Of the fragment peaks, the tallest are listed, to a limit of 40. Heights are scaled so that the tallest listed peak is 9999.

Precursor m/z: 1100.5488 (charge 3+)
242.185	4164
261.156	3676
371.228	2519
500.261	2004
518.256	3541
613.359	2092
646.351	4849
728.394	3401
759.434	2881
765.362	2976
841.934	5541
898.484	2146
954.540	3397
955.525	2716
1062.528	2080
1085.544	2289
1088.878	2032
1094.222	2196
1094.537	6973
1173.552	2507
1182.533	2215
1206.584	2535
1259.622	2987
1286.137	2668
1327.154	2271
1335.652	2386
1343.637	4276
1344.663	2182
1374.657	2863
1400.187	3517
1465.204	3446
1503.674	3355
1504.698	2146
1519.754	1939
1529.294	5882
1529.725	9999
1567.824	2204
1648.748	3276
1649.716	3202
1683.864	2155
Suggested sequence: LKEEIDLLNRDLDDIEDENEQLKQENK isolated at M+1
Confidence in the match: 90%
Mods: none | Formula: C138H228N38O55 | Calculated mass: 3297.6212 Da | Matched intensity: 60% | Species: Homo sapiens | Measured neutral mass: 3298.625 Da (M+1 peak)
What each peak is: 1094.537 = precursor-NH3^3+, 841.934 = b14^2+, 646.351 = y5, 1343.637 = y22^2+, 242.185 = b2, 261.156 = y2, 518.256 = y4, 1400.187 = y23^2+, 728.394 = b6, 954.540 = b8, 1503.674 = y12, 1259.622 = y10, 759.434 = y6, 1374.657 = y11, 1286.137 = y21^2+, 1206.584 = b20^2+, 371.228 = b3, 1327.154 = b22^2+, 1567.824 = b13, 1094.222 = precursor-H2O^3+, 898.484 = b15^2+, 613.359 = b5, 500.261 = y8-NH3^2+, 1519.754 = b25^2+

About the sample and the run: In terms of species, the sample is from Homo sapiens. Sample details: run type: fraction series; strain: MHCC97H; material: cells; health: hepatocellular carcinoma; method: Q Exactive, data-dependent LC-MS/MS; fraction: fraction 22. Fragmentation was done with HCD.